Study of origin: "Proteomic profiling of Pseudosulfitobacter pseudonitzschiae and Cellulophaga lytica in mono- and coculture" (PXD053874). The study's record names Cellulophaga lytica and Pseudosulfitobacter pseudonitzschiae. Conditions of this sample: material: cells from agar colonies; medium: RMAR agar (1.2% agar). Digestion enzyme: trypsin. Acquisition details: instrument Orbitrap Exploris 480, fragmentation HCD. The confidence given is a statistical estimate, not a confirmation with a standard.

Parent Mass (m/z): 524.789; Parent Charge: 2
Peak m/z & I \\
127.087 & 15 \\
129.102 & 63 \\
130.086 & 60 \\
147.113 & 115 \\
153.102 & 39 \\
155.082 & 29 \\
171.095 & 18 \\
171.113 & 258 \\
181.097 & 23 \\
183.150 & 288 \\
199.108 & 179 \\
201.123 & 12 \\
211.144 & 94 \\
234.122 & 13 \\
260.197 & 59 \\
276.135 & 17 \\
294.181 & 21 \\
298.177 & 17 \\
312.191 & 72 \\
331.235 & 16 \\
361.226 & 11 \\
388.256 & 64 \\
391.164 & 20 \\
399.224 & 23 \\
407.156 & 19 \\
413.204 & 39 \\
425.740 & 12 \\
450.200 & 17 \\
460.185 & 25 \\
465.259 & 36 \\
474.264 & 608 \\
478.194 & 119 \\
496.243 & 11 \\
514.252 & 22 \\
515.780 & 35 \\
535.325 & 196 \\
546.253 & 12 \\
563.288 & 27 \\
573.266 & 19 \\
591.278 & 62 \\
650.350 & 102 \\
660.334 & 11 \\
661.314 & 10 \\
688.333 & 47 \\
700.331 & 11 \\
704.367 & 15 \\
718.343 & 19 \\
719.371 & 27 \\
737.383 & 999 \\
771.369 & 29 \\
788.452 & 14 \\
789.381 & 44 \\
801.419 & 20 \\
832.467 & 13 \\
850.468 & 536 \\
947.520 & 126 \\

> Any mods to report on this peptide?
None to report.

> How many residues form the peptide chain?
It has 10 residues.

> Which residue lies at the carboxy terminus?
K, lysine.

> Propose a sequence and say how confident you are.
1. TPISDFGAIK: high

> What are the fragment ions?
129.102 -> y1-18 | 130.086 -> y1-17 | 147.113 -> y1 | 171.113 -> a2 | 181.097 -> b2-18 | 183.150 -> int. PI-28 | 199.108 -> b2 | 201.123 -> int. IS | 211.144 -> int. PI | 260.197 -> y2 | 276.135 -> int. FGA | 294.181 -> b3-18 | 298.177 -> int. PIS | 312.191 -> b3 | 331.235 -> y3 | 388.256 -> y4 | 391.164 -> int. DFGA | 399.224 -> b4 | 407.156 -> int. SDFG | 413.204 -> int. PISD | 425.740 -> y8^2 | 465.259 -> y9-18^2 | 474.264 -> y9^2 | 496.243 -> b5-18 | 514.252 -> b5 | 515.780 -> prec-18^2 | 535.325 -> y5 | 650.350 -> y6 | 661.314 -> b6 | 700.331 -> b7-18 | 718.343 -> b7 | 719.371 -> y7-18 | 737.383 -> y7 | 771.369 -> b8-18 | 789.381 -> b8 | 850.468 -> y8 | 947.520 -> y9

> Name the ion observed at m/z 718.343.
The peak at m/z 718.343 is b7: the first 7 residues (TPISDFG), charge 1+.